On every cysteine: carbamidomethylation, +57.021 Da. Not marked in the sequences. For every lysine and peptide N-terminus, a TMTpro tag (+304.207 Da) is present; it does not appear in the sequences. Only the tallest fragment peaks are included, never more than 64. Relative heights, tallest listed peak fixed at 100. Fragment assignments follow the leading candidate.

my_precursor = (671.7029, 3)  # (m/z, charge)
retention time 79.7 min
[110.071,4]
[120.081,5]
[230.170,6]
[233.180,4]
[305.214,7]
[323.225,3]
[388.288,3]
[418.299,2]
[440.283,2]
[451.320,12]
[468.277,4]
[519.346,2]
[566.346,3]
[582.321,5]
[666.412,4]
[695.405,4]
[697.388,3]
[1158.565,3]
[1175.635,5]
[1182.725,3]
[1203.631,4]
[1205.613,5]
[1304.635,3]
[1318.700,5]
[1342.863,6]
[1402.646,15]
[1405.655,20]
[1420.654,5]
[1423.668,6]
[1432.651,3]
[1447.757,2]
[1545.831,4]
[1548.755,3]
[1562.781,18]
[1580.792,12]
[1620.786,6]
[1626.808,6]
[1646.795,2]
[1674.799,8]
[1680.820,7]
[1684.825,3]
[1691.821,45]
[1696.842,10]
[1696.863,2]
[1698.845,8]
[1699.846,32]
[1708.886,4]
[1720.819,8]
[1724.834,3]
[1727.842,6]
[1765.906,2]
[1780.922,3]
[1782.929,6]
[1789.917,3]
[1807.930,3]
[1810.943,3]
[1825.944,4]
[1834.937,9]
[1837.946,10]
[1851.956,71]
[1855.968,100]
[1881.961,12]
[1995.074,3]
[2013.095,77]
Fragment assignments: nothing assigned
Best match: not identified
Neutral mass: 2012.087 Da

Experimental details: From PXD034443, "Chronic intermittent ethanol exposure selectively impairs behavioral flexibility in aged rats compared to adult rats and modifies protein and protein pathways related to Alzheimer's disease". Source species: Rattus norvegicus. Enzyme used for proteolysis: trypsin. Which instrument? Q Exactive HF.